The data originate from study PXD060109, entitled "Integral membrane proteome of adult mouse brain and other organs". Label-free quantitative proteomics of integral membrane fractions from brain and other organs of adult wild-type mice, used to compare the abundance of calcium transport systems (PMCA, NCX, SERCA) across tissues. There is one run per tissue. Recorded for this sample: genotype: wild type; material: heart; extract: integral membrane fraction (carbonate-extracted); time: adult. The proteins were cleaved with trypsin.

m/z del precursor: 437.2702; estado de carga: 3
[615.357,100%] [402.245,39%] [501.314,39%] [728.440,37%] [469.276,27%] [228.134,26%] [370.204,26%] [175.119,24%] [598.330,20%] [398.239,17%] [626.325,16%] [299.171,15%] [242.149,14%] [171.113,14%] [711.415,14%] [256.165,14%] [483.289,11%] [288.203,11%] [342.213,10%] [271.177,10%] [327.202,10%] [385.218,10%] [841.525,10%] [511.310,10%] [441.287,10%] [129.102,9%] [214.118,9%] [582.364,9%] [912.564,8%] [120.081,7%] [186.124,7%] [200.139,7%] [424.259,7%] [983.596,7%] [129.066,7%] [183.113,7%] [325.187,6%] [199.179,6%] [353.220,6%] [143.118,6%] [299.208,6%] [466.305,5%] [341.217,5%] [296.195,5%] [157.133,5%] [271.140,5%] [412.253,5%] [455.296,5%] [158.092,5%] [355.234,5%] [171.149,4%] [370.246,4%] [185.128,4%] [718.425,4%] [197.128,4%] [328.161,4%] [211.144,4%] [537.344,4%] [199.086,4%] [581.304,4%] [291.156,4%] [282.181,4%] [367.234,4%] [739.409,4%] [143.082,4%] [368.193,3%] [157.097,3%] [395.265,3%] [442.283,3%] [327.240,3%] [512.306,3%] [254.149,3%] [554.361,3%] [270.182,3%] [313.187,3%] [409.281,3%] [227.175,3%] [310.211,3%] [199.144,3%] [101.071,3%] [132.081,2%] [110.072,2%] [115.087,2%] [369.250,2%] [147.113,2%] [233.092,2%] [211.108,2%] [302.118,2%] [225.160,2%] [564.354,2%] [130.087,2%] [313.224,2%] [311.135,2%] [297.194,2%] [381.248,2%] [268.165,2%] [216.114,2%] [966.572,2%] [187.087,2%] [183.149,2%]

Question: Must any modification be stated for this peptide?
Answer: Nope.

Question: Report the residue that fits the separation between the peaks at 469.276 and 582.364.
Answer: The peaks are 113.088 apart, matching leucine or isoleucine (L/I) with residue mass 113.084.

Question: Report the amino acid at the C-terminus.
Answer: That is arginine (R).

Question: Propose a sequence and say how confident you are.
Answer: AGVVAALLNVNLR
Probability: 0.99

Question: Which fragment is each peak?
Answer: a2 101.071, int(AA-28) 115.087, b2 129.066, int(GV-28) 129.102, int(AA) 143.082, int(VA-28) 143.118, int(GV) 157.097, int(AL-28) 157.133, y1-17 158.092, int(VA) 171.113, int(VV-28) 171.149, y1 175.119, int(AL) 185.128, int(NV-28) 186.124, int(VV) 199.144, int(LL-28) 199.179, a3 200.139, int(NV) 214.118, int(LL) 227.175, b3 228.134, int(VAA) 242.149, int(GVV) 256.165, int(VVA) 270.182, y2-17 271.177, y2 288.203, a4 299.208, b4 327.202, int(NVN) 328.161, int(LLN) 341.217, int(VAAL) 355.234, int(AALL) 369.250, a5 370.246, y3-17 385.218, b5 398.239, y3 402.245, int(ALLN) 412.253, b6 469.276, y4 501.314, b7-18 564.354, b7 582.364, y5-17 598.330, y5 615.357, y6-17 711.415, y6 728.440, y7 841.525, y8 912.564, y9-17 966.572, y9 983.596

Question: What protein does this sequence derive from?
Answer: Long-chain fatty acid transport protein 1 (Slc27a1, Q60714), residues 151 to 163.